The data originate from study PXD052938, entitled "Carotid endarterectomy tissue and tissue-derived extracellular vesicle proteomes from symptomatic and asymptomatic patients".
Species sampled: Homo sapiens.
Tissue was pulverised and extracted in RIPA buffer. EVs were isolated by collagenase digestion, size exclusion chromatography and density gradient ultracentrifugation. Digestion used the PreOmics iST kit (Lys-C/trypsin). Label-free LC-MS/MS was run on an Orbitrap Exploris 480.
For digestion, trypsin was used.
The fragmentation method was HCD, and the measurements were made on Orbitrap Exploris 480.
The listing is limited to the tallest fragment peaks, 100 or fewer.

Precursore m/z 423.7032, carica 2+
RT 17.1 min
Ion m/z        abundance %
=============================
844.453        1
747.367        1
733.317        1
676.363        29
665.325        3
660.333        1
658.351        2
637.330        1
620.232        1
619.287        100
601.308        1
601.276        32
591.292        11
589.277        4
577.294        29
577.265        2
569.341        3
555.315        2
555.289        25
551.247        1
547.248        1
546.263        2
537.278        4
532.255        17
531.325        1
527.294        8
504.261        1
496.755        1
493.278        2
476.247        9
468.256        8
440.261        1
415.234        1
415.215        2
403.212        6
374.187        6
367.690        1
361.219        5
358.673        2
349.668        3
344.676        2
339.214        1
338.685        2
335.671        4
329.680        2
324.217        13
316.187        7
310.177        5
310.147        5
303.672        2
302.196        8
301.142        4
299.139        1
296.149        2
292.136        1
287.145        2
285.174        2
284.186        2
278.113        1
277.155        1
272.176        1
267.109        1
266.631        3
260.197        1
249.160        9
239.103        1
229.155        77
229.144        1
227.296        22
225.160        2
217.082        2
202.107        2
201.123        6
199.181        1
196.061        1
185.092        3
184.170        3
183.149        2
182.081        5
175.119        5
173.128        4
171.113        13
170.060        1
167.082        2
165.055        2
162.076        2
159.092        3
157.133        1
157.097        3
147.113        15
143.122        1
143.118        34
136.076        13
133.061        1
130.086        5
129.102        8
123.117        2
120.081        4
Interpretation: IIHEDGY 0.65
Observed mass: 845.392 Da
Peaks accounted for: 182.081 y_1, 239.103 y_2, 620.232 y_5, 733.317 y_6, 493.278 b_4, 665.325 b_6, 199.181 a_2, 637.330 a_6, 136.076 Imm-Y